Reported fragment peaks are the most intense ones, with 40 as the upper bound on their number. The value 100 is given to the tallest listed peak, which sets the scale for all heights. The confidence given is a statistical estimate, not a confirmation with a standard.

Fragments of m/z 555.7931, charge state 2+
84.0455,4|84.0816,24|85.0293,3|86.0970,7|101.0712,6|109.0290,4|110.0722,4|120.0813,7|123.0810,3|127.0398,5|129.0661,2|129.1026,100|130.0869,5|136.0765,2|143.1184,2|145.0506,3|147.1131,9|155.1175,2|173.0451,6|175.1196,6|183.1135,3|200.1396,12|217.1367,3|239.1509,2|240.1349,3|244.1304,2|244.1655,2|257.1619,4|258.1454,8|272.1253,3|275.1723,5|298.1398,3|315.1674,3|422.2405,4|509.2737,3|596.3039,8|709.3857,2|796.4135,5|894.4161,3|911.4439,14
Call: AKDSLSSFQK (99%)
Modifications: none; Intensity explained: 81%; Cleavages seen: 8 of 9; Protein match: Putative Outer membrane chaperone Skp (Modular protein) (NITMOv2_3539, A0A0K2GG71); Position in protein: 109-118; Organism: Nitrospira moscoviensis; Precursor neutral mass: 1109.572 Da
Peak identities: Q-NH3 immonium at 84.05, K-NH3 immonium at 84.08, L/I immonium at 86.10, Q immonium at 101.07, F immonium at 120.08, y1-H2O at 129.10, y1-NH3 at 130.09, y1 at 147.11, b2-NH3 at 183.11, b2 at 200.14, y2-H2O at 257.16, b5++ at 258.15, y2 at 275.17, b3-NH3 at 298.14, b3 at 315.17, y3 at 422.24, y4 at 509.27, y5 at 596.30, y6 at 709.39, y7 at 796.41, y8-NH3 at 894.42, y8 at 911.44

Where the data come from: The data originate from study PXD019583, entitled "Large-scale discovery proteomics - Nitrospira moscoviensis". The sample was prepared from Nitrospira moscoviensis. Recorded for this sample: strain: M-1; genome: NZ_CP011801.1; material: cells; medium: NOB mineral salts medium with nitrite; setting: membrane bioreactor, steady state; extract: membrane protein fraction (DDM solubilised). The digestion used trypsin. Analysis was carried out on Q Exactive.